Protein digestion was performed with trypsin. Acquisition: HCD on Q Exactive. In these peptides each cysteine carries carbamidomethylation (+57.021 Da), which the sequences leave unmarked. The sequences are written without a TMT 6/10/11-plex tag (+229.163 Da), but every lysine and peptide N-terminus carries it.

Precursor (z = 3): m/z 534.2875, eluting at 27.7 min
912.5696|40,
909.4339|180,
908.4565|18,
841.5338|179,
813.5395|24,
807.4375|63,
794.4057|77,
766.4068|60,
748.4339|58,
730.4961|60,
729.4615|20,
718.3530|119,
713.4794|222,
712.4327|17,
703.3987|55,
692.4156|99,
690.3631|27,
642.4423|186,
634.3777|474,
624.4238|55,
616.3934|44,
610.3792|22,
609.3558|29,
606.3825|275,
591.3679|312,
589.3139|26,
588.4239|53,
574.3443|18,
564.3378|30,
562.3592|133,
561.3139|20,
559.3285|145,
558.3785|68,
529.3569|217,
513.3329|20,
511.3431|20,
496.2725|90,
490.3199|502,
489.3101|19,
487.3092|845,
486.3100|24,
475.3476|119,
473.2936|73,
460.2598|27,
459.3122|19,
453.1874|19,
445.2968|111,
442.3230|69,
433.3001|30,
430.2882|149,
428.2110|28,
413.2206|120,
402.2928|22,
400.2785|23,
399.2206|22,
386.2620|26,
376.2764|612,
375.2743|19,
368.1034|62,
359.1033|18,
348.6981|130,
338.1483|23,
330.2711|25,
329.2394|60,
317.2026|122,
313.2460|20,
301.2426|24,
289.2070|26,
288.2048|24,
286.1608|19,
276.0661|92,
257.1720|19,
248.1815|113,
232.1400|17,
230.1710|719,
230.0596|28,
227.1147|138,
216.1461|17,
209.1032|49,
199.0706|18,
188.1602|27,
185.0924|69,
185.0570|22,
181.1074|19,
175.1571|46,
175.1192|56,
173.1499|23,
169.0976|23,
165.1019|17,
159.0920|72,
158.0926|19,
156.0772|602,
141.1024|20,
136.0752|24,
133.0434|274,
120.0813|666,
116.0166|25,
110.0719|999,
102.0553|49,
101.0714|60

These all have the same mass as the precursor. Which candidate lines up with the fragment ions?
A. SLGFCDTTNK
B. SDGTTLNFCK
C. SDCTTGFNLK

A fits best. Match counts for b and y ions: 11 for A, 2 for B and 2 for C.

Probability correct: 99%
Peak annotations:
120.0813: Imm-F
133.0434: Imm-C(cam)
230.1710: cleaved tag
289.2070: a(1)
317.2026: b(1)
376.2764: y(1)
402.2928: a(2)
430.2882: b(2)
459.3122: a(3)
473.2936: y(2)-17
487.3092: b(3)
490.3199: y(2)
574.3443: y(3)-17
591.3679: y(3)
606.3825: a(4)
634.3777: b(4)
692.4156: y(4)
794.4057: b(5)
807.4375: y(5)
909.4339: b(6)